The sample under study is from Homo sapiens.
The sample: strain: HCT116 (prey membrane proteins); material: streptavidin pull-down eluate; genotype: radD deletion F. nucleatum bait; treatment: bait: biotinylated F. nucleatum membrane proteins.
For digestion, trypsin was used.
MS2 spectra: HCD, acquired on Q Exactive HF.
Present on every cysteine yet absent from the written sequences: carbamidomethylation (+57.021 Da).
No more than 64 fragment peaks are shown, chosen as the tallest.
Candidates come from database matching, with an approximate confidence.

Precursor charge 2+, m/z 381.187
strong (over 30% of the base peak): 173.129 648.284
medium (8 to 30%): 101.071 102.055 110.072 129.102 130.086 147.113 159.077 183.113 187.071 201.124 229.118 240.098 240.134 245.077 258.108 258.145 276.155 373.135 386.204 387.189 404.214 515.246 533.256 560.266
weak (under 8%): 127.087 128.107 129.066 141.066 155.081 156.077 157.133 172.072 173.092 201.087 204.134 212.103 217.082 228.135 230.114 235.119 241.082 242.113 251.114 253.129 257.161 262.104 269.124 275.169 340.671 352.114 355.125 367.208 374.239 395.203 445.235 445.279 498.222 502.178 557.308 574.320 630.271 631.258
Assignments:
y1 +K: 147.113
y2 +G: 204.134
y3 +A: 275.169
y4 +E: 404.214
y5 +E: 533.256
y6 +D: 648.284
b2 +LD: 229.118
y1-H2O: 129.102
y1-NH3: 130.086
y3-H2O: 257.161
y3-NH3: 258.145
y4-H2O: 386.204
y4-NH3: 387.189
y5-H2O: 515.246
y6-H2O: 630.271
y6-NH3: 631.258
a2: 201.124
AG-CO internal: 101.071
AG internal: 129.066
EA-CO internal: 173.092
EA internal: 201.087
DE-CO internal: 217.082
EAG-H2O internal: 240.098
DE internal: 245.077
EAG internal: 258.108
immonium E: 102.055
Sequence: LDEEAGK - confident, 99%
Elemental formula: C31H52N8O14
Calculated monoisotopic mass: 760.3603 Da
Share of listed intensity explained: 61%
Backbone bonds with an ion: 6 of 6
Protein match: Protein lin-37 homolog (LIN37, Q96GY3)
Order not fixed by the main ion series: none